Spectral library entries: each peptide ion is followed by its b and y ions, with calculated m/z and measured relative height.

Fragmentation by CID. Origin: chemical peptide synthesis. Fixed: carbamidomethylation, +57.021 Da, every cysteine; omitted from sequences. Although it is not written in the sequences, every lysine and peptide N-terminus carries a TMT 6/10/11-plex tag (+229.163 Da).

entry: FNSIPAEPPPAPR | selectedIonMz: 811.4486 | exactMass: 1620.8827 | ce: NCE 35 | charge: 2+
           m/z Intensität (%)      Zuordnung
       377.239              3             b1
       440.262              2             y4
       491.282              4             b2
       537.314              2             y5
       578.314             13             b3
       634.367            100             y6
       691.398             40             b4
       763.410              1             y7
       788.450              3             b5
       859.488              4             b6
       931.500             40             y9
       988.530             66             b7
      1044.584              3            y10
      1131.616              3            y11
      1245.659              6            y12
      1350.725              1            b11

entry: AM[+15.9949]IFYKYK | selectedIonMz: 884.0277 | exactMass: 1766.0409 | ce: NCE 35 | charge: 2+
           m/z Intensität (%)      Zuordnung
       301.207             25             b1
       376.276             64             y1
       448.243             37             b2
       530.334              8           y4++
       539.339             69             y2
       561.327             38             b3
       603.868             20           y5++
       614.862             18           b6++
       660.410             21           y6++
       696.393             19           b7++
       708.395             57             b4
       733.928             47           y7++
       871.459             21             b5
       896.597             58             y3
      1059.660             73             y4
      1206.729            100             y5
      1228.716             34             b6
      1319.813             40             y6
      1391.780             39             b7
      1466.848             18             y7

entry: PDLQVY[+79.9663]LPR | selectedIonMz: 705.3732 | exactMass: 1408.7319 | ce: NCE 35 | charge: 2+
           m/z Intensität (%)      Zuordnung
       272.172             10             y2
       385.256              4             y3
       442.250            100             b2
       555.334             16             b3
       628.285             18             y4
       683.393             31             b4
       727.354             14             y5
       782.461             19             b5
       968.497             99             y7
      1025.491             15             b6
      1083.523              4             y8
      1138.575             26             b7
      1235.627             10             b8

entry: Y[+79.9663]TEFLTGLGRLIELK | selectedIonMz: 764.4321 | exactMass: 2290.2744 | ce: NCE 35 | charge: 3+
           m/z Intensität (%)      Zuordnung
       309.705              2           y3++
       376.276             30             y1
       473.200             11             b1
       489.360             67             y2
       500.839             13           y6++
       529.350             27           y7++
       574.248              7             b2
       585.892              9           y8++
       614.403             59           y9++
       618.402             65             y3
       664.927             49          y10++
       703.290             48             b3
       721.469             32          y11++
       724.363             74          b10++
       780.905             10          b11++
       795.003             92          y12++
       837.447             29          b12++
       844.570             60             y5
       850.359             36             b4
       859.524             25          y13++
       901.968            100          b13++
       910.048             28          y14++
       958.510             33          b14++
       963.443             37             b5
      1000.672              2             y6
      1057.693              6             y7
      1064.490              4             b6
      1121.512              8             b7
      1170.777              2             y8
      1227.799              3             y9
      1234.596              9             b8
      1291.617              2             b9
      1328.846              2            y10

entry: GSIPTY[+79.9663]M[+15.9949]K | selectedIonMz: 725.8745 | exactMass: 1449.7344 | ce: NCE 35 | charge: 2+
           m/z Intensität (%)      Zuordnung
       287.192              5             b1
       374.224             26             b2
       376.276              5             y1
       482.724              2           y5++
       487.308             73             b3
       523.311              2             y2
       685.408            100             b5
       766.341              2             y3
       867.388              2             y4
       928.438              2             b6
       964.441             80             y5
      1075.473              3             b7
      1077.525              8             y6
      1164.557              4             y7